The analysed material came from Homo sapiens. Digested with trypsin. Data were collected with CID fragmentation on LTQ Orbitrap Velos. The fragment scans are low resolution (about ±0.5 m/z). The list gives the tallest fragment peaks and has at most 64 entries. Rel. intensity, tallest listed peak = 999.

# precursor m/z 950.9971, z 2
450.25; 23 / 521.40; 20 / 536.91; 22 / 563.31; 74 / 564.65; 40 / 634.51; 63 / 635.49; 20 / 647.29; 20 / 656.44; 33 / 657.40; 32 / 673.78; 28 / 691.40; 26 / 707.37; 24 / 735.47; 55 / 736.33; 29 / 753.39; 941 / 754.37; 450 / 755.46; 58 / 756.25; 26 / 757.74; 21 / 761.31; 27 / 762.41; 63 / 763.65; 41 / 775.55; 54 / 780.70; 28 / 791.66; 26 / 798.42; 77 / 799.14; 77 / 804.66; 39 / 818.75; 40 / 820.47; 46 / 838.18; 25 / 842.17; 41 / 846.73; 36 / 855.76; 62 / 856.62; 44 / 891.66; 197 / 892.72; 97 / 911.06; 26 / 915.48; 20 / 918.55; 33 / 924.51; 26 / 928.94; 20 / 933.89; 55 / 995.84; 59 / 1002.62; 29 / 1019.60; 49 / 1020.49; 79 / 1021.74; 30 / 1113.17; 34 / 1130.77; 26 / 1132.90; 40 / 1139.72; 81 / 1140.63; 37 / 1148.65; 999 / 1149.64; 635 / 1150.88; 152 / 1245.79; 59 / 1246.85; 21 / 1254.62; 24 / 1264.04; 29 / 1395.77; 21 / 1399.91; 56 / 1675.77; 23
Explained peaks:
656.44: y7
753.39: y8 +P
1139.72: y12
1675.77: y18
762.41: b8
1019.60: b11 +GEA
1148.65: b12 +E
1245.79: b13 +P
1399.91: b15 +PG
891.66: b19(2+)
735.47: y8-18
1002.62: b11-17
1130.77: b12-18
791.66: a9
736.33: y8-18 isotope
754.37: y8 isotope
1140.63: y12 isotope
1149.64: b12 isotope
1246.85: b13 isotope
Rank 1: KPPLAAALGEAEPPGPVDAT - fairly high, 90%
Mods: none; Formula: C85H137N21O28; Calculated monoisotopic mass: 1899.9942 Da; Bond coverage: 7 of 19; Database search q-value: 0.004; From protein: Cyclin-K (CCNK, O75909); Residues: 375-394; Termini: one end was not made by the enzyme